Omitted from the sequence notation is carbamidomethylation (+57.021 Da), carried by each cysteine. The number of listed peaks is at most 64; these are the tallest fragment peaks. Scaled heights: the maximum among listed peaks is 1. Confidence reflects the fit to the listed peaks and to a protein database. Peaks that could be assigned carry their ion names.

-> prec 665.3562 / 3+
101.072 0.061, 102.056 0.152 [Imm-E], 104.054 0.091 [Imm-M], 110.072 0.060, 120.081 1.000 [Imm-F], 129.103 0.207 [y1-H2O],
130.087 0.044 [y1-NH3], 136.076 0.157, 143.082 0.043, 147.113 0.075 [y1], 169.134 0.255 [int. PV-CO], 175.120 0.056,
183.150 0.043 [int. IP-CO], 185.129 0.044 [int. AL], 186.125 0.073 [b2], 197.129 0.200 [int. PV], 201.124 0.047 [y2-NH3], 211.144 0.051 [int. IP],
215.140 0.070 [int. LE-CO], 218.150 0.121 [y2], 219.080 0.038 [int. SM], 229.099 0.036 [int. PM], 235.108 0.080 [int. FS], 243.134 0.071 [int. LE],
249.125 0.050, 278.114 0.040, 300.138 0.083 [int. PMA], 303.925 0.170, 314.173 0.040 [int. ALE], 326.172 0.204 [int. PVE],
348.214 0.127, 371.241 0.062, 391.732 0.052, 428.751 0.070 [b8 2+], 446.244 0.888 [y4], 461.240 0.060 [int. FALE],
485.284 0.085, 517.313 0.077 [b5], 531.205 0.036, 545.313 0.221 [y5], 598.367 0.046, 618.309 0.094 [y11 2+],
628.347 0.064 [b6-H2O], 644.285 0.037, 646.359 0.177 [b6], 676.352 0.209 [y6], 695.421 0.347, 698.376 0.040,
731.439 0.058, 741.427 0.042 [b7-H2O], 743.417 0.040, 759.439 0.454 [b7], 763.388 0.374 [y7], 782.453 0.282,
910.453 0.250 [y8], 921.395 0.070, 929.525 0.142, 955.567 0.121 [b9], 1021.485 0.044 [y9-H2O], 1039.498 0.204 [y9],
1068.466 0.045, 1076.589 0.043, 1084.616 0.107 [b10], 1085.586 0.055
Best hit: GKFALEIPVEFSMVPMAK - very high
Molecular formula: C93H148N20O24S2; Theoretical neutral mass: 1993.0417 Da; Cleavages seen: 13 of 17; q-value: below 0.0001; Protein: Murinoglobulin-1 (Mug1, P28665); Location: 514-531
Probably co-isolated: ATENDIYNFFSPLNPVR, 3+, precursor 666.33. Ions: y1 175.12, y3 371.24, y4 485.28, b5 531.21, y5 598.37, y6 695.42, y7 782.45, b8 921.40, y8 929.53, b9 1068.47, y9 1076.59

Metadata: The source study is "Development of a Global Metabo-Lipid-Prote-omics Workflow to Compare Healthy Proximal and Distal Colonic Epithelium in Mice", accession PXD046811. The specimen is from Mus musculus. Sample conditions: genotype: wild type; health: healthy. Proteins were cut into peptides with trypsin. Acquired on Q Exactive HF-X with HCD.